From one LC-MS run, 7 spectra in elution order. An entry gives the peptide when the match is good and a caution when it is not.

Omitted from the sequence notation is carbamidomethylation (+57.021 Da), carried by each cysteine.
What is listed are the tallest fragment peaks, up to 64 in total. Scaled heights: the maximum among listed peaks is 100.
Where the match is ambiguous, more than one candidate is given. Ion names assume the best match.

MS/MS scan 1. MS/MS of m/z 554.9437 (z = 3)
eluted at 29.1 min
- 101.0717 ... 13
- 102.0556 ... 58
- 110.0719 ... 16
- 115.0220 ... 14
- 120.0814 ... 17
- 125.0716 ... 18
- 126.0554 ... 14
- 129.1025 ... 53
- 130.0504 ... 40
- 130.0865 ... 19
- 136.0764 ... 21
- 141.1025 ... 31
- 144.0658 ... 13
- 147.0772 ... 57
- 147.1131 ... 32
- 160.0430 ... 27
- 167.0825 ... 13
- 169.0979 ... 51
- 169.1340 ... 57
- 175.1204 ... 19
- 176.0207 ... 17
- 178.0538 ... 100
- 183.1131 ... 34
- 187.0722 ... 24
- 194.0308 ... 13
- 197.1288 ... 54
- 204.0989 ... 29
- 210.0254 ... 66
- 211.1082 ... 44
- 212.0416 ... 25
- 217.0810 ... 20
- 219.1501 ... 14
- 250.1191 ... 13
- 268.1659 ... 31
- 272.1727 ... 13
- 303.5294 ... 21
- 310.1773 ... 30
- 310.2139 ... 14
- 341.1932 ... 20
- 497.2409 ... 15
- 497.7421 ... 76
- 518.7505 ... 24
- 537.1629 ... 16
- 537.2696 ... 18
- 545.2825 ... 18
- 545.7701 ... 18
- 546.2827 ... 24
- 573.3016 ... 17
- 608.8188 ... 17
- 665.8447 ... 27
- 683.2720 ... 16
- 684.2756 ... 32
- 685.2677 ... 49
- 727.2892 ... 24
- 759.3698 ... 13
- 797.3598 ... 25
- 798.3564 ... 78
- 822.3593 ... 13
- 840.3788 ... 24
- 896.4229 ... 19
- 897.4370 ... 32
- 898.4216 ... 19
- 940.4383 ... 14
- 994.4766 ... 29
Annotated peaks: {"147.08": "y1", "204.10": "y2", "573.30": "b10^2", "608.82": "b11^2", "665.84": "b12^2", "130.05": "y1-NH3", "187.07": "y2-NH3", "219.15": "a2", "101.07": "immonium Q", "102.06": "immonium E", "120.08": "immonium F"}
Possible sequences:
1) FVKREELGGEANEGQ (prob. 80%)

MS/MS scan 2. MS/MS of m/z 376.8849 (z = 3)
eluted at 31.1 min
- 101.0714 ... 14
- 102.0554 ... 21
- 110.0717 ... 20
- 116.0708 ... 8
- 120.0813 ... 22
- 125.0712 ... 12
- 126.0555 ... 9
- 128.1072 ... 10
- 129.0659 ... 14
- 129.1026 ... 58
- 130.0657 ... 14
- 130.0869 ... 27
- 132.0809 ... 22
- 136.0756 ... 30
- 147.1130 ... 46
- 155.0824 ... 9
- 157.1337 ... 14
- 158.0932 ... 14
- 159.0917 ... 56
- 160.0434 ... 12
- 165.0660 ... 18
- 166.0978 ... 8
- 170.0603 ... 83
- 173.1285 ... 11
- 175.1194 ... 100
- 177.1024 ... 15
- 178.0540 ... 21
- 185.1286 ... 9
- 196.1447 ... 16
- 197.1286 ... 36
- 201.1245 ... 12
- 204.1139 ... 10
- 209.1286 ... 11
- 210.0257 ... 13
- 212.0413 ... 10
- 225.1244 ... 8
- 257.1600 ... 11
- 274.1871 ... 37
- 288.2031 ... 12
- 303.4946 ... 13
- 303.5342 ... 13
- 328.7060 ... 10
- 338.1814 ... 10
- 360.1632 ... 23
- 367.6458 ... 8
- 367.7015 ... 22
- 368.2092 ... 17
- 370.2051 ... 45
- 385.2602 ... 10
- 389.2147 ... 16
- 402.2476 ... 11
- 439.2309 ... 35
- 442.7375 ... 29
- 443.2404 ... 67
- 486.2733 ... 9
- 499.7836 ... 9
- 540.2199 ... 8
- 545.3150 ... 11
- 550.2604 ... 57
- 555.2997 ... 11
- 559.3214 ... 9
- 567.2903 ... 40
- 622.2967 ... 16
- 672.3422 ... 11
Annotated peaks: no assignments
Possible sequences: none found

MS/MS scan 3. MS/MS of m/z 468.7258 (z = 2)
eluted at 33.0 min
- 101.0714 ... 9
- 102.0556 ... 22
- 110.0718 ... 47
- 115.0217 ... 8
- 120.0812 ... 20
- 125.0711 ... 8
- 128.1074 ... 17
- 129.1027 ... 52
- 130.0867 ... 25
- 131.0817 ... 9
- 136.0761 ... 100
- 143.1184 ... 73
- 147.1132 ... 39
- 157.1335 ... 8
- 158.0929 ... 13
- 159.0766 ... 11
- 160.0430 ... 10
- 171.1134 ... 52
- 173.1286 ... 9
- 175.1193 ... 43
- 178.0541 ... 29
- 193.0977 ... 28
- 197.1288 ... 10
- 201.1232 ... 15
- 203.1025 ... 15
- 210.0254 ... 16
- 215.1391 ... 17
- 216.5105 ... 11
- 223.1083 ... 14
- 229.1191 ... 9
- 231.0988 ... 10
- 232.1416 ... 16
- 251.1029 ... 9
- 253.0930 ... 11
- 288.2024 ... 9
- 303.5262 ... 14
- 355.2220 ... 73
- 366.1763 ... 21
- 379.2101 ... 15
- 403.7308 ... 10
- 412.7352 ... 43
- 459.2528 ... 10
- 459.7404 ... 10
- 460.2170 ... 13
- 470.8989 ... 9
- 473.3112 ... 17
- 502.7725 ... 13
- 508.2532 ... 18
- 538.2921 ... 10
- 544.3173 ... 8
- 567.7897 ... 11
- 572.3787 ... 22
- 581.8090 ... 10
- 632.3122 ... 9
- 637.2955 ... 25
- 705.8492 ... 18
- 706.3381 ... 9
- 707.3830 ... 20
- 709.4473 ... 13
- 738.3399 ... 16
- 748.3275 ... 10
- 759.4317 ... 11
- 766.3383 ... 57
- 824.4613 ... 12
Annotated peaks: {"175.12": "y1", "232.14": "y2", "379.21": "y3", "508.25": "y4", "637.30": "y5", "766.34": "y6", "171.11": "b2", "158.09": "y1-NH3", "748.33": "y6-H2O", "143.12": "a2", "460.22": "p-NH3^2", "102.06": "immonium E", "120.08": "immonium F"}
Possible sequences:
1) AVEEEFGR (prob. 95%)
Mods: none
Cleavages seen: 6 of 7
Residues the ladder does not order: A1-V2
Likely co-fragmented peptide: IDHVVNLK, 2+, precursor 469.28. Ions: y1 147.11, b2 229.12, b3 366.18, y4 473.31, y5 572.38, y7 824.46

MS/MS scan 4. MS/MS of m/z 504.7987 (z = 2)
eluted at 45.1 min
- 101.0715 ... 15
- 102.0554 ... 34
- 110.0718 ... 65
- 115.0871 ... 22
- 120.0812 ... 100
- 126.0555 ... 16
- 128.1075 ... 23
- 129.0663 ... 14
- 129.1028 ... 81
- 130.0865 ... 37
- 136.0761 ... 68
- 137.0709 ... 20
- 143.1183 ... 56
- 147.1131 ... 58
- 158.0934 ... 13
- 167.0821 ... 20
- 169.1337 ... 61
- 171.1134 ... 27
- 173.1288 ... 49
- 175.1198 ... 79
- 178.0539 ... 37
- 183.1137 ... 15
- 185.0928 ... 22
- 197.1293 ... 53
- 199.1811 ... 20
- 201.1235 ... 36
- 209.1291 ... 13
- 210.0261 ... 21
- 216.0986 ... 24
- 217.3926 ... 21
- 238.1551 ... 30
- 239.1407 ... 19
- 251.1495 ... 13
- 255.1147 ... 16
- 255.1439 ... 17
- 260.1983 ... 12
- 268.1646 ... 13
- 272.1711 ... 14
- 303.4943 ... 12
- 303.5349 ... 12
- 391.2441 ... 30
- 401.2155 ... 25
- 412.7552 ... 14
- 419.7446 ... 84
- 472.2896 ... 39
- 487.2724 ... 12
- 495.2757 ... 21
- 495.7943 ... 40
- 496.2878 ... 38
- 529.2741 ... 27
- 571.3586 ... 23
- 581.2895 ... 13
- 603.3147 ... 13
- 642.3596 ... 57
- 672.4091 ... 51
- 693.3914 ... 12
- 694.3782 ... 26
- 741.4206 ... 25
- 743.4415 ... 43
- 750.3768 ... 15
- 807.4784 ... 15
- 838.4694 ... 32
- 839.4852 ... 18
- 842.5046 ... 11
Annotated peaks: {"175.12": "y1", "401.22": "y3", "529.27": "y4", "642.36": "y5", "741.42": "y6", "419.74": "y7^2", "171.11": "b2", "268.16": "b3", "158.09": "y1-NH3", "143.12": "a2", "495.79": "p-H2O^2", "496.29": "p-NH3^2", "101.07": "immonium Q", "102.06": "immonium E"}
Possible sequences:
1) GLPVLQPER (prob. 95%)
Mods: none
Cleavages seen: 6 of 8
Residues the ladder does not order: G1-L2, P7-E8

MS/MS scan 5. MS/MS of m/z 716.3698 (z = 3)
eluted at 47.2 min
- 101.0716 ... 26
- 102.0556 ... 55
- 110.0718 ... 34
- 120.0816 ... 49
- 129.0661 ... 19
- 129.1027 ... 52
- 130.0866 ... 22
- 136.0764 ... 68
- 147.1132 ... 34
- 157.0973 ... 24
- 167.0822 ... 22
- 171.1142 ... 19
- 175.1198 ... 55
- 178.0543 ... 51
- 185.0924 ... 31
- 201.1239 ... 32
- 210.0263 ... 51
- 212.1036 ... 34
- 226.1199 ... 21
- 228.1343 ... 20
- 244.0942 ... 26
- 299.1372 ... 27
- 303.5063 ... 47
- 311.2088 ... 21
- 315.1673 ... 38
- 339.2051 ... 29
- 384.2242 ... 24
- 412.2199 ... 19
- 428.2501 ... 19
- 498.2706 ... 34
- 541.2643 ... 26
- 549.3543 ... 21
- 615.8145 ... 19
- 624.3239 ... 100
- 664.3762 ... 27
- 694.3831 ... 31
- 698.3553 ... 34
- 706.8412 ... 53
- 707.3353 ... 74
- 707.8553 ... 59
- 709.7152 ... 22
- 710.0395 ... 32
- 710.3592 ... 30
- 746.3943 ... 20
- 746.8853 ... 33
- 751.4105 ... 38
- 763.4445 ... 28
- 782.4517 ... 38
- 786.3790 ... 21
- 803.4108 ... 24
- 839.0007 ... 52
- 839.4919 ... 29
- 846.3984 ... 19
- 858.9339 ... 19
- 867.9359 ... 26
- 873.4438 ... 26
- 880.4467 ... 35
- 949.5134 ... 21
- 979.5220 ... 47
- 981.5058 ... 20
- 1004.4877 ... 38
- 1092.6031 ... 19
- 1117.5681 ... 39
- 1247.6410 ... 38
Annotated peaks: no assignments
Possible sequences: unassigned

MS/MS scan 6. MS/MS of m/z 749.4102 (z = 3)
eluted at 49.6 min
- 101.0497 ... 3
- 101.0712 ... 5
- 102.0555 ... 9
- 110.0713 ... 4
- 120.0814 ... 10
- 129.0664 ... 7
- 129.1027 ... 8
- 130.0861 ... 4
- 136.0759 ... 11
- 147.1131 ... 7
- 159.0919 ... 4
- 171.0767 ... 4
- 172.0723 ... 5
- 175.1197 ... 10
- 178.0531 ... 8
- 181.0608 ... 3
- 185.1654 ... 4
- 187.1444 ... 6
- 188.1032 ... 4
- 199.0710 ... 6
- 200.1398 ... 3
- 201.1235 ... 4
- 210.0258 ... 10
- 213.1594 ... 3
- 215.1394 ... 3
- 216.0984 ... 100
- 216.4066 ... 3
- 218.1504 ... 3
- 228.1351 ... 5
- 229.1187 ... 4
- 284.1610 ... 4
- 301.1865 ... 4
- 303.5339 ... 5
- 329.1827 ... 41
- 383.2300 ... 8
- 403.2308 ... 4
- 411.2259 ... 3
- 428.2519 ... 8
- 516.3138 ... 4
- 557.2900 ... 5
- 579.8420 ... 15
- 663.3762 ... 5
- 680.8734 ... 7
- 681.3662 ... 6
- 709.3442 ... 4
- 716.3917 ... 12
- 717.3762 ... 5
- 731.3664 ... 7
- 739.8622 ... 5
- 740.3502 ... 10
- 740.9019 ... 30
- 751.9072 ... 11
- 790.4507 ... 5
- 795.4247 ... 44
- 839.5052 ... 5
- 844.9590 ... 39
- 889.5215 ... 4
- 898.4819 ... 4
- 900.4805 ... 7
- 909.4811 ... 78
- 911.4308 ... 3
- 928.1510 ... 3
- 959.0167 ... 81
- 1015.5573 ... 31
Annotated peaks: no assignments
Possible sequences: not identified

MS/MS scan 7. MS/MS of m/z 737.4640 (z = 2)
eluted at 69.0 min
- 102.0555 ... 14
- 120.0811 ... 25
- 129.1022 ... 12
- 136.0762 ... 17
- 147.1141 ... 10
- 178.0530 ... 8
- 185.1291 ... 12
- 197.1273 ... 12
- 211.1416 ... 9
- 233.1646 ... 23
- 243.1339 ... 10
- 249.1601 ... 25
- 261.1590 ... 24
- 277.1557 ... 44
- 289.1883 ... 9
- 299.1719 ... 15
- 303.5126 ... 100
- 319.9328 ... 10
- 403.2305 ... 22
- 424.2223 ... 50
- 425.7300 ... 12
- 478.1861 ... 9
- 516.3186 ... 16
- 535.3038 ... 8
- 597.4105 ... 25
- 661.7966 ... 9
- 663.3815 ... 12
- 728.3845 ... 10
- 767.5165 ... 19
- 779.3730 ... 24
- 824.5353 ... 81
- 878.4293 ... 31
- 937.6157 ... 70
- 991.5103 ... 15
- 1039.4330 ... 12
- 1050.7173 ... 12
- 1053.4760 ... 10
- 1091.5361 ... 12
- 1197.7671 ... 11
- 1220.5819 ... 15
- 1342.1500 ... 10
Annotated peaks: {"597.41": "y5", "767.52": "y7", "824.54": "y8", "937.62": "y9", "1050.72": "y10", "1197.77": "y11", "277.16": "b2", "424.22": "b3", "249.16": "a2", "233.16": "internal LF-CO", "261.16": "internal LF", "120.08": "immonium F", "136.08": "immonium Y"}
Possible sequences:
1) YLFIIGGIPLVLR (prob. 95%)
Mods: none
Cleavages seen: 6 of 12
Residues the ladder does not order: Y1-L2, G7-I8, P9-R13

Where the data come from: Sample source (organism): Cohnella sp. A xanthan-degrading Cohnella sp. isolate from spoiled food thickener was grown on LB, glucose mineral medium or xanthan mineral medium. Culture supernatant secretomes (three biological replicates per medium) were compared by label-free proteomics to find xanthan-induced enzymes, leading to the xanthanase CspXan9 and its novel CBM66 xanthan-binding module. Culture supernatants in LDS buffer, short NuPAGE run, in-gel trypsin digestion; nanoLC C18 110 min gradient on Q Exactive HF-X, positive DDA HCD; MaxQuant LFQ. Recorded for this sample: strain: 56 VKM B-36720; genome: JAZDQE000000000; material: culture supernatant (secretome); extract: in-gel tryptic digest. Protein cleavage by trypsin. Fragmentation mode: HCD.